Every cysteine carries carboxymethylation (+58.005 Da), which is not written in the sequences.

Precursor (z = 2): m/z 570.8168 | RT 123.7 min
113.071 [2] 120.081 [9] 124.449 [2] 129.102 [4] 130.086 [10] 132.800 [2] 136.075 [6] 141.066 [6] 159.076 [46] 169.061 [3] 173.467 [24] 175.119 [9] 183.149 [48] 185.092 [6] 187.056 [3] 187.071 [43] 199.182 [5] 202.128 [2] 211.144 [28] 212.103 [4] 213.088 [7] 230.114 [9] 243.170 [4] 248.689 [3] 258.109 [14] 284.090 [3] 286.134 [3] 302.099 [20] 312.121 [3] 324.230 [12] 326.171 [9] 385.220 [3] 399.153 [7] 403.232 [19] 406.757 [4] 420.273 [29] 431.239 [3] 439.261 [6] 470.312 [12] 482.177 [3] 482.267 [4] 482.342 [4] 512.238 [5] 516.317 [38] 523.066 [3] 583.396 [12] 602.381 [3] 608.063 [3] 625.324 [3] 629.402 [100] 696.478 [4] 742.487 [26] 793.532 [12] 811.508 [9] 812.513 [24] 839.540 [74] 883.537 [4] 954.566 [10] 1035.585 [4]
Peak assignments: y1 175.119, y3 403.232, y4 516.317, y5 629.402, y6 742.487, y7 839.540, y7^2 420.273, y8 954.566, b2 187.071, b3 302.099, b4 399.153, b5 512.238, b6 625.324, y3-H2O 385.220, b2-H2O 169.061, b3-H2O 284.090, a2 159.076, PI-CO internal 183.149, DP-CO internal 185.092, PI internal 211.144, DP internal 213.088, PIL internal 324.230, DPI internal 326.171, DPIL internal 439.261
Putative peptide: DADPILIS(+27.99)LR - 0.90
PTMs: formylation on S8
Elemental formula: C50H85N13O17
Bond coverage: 7 of 9
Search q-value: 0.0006
Protein: Coronin-1B (CORO1B, Q9BR76)
Taxon: Homo sapiens
Observed mass: 1139.619 Da
Order taken from the database: D1-A2, S8-L9

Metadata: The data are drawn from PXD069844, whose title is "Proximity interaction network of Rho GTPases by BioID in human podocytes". Organism of origin: Homo sapiens. Experimental condition: material: immortalized podocytes, streptavidin pulldown; treatment: BioID bait Rac1; genotype: wild type. Digestion was done with trypsin. The experiment used Orbitrap Fusion as its mass spectrometer.